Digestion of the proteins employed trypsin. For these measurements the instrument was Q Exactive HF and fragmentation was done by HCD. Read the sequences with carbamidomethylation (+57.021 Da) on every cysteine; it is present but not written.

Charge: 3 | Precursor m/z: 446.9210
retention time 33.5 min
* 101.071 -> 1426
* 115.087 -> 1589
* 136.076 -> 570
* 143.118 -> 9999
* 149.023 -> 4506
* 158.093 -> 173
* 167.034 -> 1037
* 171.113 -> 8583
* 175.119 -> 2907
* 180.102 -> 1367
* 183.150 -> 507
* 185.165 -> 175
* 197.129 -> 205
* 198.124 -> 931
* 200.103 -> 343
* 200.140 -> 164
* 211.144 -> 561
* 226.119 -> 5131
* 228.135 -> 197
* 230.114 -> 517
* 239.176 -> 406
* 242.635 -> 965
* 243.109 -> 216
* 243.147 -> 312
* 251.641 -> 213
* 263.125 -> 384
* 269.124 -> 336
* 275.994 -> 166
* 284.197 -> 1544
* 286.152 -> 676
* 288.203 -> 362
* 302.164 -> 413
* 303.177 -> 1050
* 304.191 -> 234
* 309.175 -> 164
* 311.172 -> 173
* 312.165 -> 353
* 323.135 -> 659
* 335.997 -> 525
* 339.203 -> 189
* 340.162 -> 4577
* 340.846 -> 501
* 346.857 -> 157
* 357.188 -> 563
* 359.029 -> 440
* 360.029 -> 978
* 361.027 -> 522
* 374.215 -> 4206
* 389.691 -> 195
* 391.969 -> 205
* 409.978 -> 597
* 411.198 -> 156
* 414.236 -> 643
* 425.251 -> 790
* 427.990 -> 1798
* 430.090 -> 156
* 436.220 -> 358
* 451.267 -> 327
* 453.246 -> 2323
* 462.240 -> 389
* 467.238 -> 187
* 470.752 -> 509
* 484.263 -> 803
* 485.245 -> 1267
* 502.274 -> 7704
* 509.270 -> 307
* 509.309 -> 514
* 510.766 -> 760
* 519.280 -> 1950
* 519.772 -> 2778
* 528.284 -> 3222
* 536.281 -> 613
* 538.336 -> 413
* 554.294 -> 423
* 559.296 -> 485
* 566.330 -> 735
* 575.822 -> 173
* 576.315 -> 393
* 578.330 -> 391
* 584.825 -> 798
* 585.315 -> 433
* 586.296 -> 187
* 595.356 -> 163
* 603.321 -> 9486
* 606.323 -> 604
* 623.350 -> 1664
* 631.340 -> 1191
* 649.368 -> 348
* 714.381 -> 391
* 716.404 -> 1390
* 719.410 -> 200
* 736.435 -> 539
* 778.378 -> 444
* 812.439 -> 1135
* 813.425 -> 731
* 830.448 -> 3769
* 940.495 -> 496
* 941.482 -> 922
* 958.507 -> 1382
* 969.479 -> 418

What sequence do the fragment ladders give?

In neutral form, the 3+ precursor at m/z 446.9210 has a mass of 1337.741 Da.

Take water plus a proton (19.018) as the start and read the y series from the C-terminus:
y1 175.119: +156.101 = R
y2 303.177: +128.058 = Q
y3 374.215: +71.038 = A
y4 502.274: +128.059 = Q
y5 603.321: +101.047 = T
y6 716.404: +113.083 = L/I
y7 830.448: +114.044 = N
y8 958.507: +128.059 = Q
Gap from the last y ion to MH+: 380.24 = a gap, left open

b series, N-terminal end first, starting from the mass of a proton (1.007):
b2 171.113: +170.106 = maybe A + V, or G + L/I; order not shown
b3 284.197: +113.084 = L/I
b5 509.309: +225.112 = maybe P + Q; order not shown
b6 623.350: +114.041 = N
b7 736.435: +113.085 = L/I

The complement of y 958.507 lies 97.05 from b 284.197: P

Reading, N- to C-terminus: <170.106>LPQNLTQAQR (unresolved stretches are given as masses). L is written for L/I.

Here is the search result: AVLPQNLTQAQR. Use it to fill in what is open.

170.106 Da is AV, whose residues add up to 170.106.
Peptide mass: 1337.742 Da (calculated).

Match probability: 0.99
Matched peaks: 143.118 a2, 603.321 y5, 171.113 b2, 502.274 y4, 226.119 int PQ, 340.162 int PQN, 374.215 y3, 830.448 y7, 528.284 y9²⁺, 175.119 y1, 519.772 y9-NH3²⁺, 453.246 int LPQN, 519.280 y9-H2O²⁺, 623.350 b6, 284.197 b3, 101.071 Imm-Q, 716.404 y6, 958.507 y8, 485.245 y4-NH3, 812.439 y7-H2O, 303.177 y2, 198.124 int PQ-CO, 941.482 y8-NH3, 484.263 y4-H2O, 584.825 y10²⁺, 813.425 y7-NH3, 286.152 y2-NH3, 414.236 int LTQA, 606.323 b6-NH3, 357.188 y3-NH3, 211.144 int LP, 736.435 b7, 230.114 int TQ, 509.309 b5, 470.752 y8-H2O²⁺, 183.150 int LP-CO, 940.495 y8-H2O, 585.315 y5-H2O, 554.294 int PQNLT, 302.164 y5²⁺, 576.315 y10-NH3²⁺, 200.103 int QA, 243.109 int QN, 251.641 y4²⁺, 719.410 b7-NH3, 228.135 int NL, 339.203 int LPQ, 586.296 y5-NH3, 575.822 y10-H2O²⁺, 158.093 y1-NH3, 200.140 int NL-CO, 595.356 a6